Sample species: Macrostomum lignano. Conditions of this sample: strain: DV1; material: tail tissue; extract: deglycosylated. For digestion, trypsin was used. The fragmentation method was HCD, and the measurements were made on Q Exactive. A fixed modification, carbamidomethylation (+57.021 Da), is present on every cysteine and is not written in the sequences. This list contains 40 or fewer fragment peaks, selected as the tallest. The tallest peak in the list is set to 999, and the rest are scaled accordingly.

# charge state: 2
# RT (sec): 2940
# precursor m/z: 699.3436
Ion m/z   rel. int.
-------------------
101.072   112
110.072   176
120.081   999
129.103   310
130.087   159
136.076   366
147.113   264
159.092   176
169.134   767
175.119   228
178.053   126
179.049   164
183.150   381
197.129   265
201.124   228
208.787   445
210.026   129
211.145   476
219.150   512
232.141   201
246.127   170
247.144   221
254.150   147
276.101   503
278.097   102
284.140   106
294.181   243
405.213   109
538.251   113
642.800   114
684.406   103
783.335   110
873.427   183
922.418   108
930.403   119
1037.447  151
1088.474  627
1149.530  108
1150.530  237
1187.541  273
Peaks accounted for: 120.081 immonium F, 1088.474 y_9, 211.145 b_2, 183.150 a_2, 129.103 y_1-H2O, 1187.541 y_10, 147.113 y_1, 294.181 y_2, 130.087 y_1-NH3, 254.150 int. PVG, 930.403 y_7, 642.800 y_11^2+, 538.251 y_4, 783.335 y_6, 405.213 y_3-H2O
Best candidate: LPVGTFNMDEFK (prob. 99%)
Elemental formula: C64H96N14O19S
Precursor error: +2.1 ppm
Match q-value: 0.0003
Observed mass: 1396.673 Da
Residues the ladder does not order: G4-T5, N7-M8, D9-E10